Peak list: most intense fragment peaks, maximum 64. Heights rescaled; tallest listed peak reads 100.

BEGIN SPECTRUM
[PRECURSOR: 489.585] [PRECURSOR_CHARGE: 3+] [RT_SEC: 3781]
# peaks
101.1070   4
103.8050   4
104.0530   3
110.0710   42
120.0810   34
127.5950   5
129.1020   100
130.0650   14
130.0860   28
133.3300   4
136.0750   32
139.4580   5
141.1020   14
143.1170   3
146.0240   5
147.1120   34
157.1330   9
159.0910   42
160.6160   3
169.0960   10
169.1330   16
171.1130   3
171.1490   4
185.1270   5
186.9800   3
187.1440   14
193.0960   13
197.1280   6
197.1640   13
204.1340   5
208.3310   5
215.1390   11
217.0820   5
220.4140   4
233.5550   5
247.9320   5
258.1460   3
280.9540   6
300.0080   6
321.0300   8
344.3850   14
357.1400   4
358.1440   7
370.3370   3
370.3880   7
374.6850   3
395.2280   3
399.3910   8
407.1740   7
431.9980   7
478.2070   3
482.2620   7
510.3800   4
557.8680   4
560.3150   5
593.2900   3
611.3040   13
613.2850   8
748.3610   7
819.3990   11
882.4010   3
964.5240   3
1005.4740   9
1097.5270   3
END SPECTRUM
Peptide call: KLGYWAHESTFK
Confidence in the match: 0.99
Calculated monoisotopic mass: 1465.7354 Da
Matched intensity: 61%
From protein: DNA polymerase (2, P03680)
Residues: 479-490
Measured neutral mass: 1465.733 Da
Residues whose order the peaks leave open: K1-L2, G3-Y4, T10-F11
Peak assignments:
y1	147.1120
y3	395.2280
y4	482.2620
y5	611.3040
y6	748.3610
y6^2	374.6850
y7	819.3990
y8	1005.4740
y10^2	613.2850
y1-18	129.1020
y1-17	130.0860
y5-18	593.2900
b3-18^2	141.1020
a1	101.1070
internal LG-28	143.1170
internal LG	171.1130
internal ES	217.0820
internal GYW	407.1740
internal GYWA	478.2070
Imm-H	110.0710
Imm-F	120.0810
Imm-Y	136.0750
Imm-W	159.0910

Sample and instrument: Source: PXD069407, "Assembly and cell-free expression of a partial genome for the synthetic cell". Digestion protease: trypsin. Source instrument: Q Exactive.